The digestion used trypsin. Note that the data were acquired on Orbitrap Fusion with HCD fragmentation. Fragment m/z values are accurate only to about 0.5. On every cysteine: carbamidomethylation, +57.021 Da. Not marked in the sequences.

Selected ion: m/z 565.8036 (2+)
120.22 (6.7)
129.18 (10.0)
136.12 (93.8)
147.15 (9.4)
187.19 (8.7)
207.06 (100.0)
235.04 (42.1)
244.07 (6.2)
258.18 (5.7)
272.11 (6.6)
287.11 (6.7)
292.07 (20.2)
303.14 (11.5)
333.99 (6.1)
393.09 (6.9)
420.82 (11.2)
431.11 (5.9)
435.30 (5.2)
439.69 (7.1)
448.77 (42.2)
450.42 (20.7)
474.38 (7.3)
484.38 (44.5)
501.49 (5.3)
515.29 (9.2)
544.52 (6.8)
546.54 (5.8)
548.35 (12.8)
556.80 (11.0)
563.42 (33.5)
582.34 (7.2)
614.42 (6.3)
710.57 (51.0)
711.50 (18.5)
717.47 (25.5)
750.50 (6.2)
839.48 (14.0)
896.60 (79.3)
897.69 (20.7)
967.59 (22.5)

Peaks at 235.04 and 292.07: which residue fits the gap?
The residue matching the gap of 57.03 is glycine (G), residue mass 57.02.

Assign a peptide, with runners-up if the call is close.
1) YAGEFIFRK (99%)

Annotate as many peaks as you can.
y1 +K at 147.15; y2 +R at 303.14; y3 +F at 450.42; y4 +I at 563.42; y5 +F at 710.57; y6 +E at 839.48; y7 +G at 896.60; y7 2+ at 448.77; y8 +A at 967.59; y8 2+ at 484.38; b2 +YA at 235.04; b3 +G at 292.07; y1-H2O at 129.18; y4-NH3 at 546.54; a2 at 207.06; parent-H2O 2+ at 556.80; imm(F) at 120.22; y5 M+1 at 711.50; y7 M+1 at 897.69

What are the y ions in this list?
y1, y2, y3, y4, y5, y6, y7 and y8.

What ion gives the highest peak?
The m/z 207.06 peak is a2, meaning the first 2 residues (YA), charge 1+, minus CO.